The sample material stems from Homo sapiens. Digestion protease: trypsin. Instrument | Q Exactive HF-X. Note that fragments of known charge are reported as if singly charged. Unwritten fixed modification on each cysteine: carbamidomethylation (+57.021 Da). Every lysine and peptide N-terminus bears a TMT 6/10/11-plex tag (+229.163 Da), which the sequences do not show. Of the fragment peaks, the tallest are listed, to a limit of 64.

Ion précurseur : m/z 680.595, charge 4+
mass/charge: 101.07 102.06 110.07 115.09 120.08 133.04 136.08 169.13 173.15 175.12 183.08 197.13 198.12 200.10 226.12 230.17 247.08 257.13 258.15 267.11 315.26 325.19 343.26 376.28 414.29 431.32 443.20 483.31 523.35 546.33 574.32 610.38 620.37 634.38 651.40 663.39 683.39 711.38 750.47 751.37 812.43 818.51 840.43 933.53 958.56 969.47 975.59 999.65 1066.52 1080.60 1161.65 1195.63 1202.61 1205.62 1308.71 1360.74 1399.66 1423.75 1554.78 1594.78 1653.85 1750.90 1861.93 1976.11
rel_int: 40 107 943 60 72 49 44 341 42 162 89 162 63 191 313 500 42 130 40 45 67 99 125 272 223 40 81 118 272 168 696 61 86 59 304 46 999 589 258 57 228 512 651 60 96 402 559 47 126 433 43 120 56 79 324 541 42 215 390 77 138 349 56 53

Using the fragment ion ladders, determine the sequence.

Precursor (4+) at m/z 680.595: neutral mass 2718.351 Da.

For the y series, read from the C-terminus and start from water plus a proton (19.018):
y1 175.12: +156.10 = R
y? 818.51: +643.39 = unidentified residues
y? 933.53: +115.02 = D
y? 1080.60: +147.07 = F
y? 1195.63: +115.03 = D
y? 1308.71: +113.08 = L/I
y? 1423.75: +115.04 = D
y? 1554.78: +131.03 = M
y? 1653.85: +99.07 = V
y? 1750.90: +97.05 = P
From the last y ion to the whole peptide (MH+): 968.46 = unidentified residues

b series, read from the N-terminus, starting from a proton (1.007):
b1 343.26: +342.25 = L/I with the terminal +229.16
b2 414.29: +71.03 = A
b3 574.32: +160.03 = C(+57.02)
b4 711.38: +137.06 = H
b5 840.43: +129.05 = E
b6 969.47: +129.04 = E
b7 1066.52: +97.05 = P

What the steps support is LACHEEPVMDLDFD<643.39>R; they leave the rest open. Leu and Ile weigh the same, so both are written L.

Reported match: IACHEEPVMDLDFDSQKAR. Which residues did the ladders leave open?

SQK(+229.16)A accounts for the 643.39 gap (calc. 643.386).
Total: 2718.351 Da calculated, 2718.351 Da from the precursor.

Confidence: 0.99
Annotated peaks: 683.39 = a4, 110.07 = imm. H, 574.32 = b3, 840.43 = b5, 711.38 = b4, 818.51 = y5, 230.17 = intact tag, 1080.60 = y7, 969.47 = b6, 1554.78 = y11, 1750.90 = y13, 169.13 = int. PV-CO, 1308.71 = y9, 812.43 = a5, 414.29 = b2, 1423.75 = y10, 546.33 = a3, 197.13 = int. PV, 175.12 = y1, 1653.85 = y12, 1066.52 = b7, 343.26 = b1, 1195.63 = y8, 102.06 = imm. E, 443.20 = int. PVMD, 120.08 = imm. F, 315.26 = a1, 933.53 = y6, 1861.93 = y14-H2O, 133.04 = imm. C(cam), 267.11 = int. HE, 247.08 = int. MD, 101.07 = imm. Q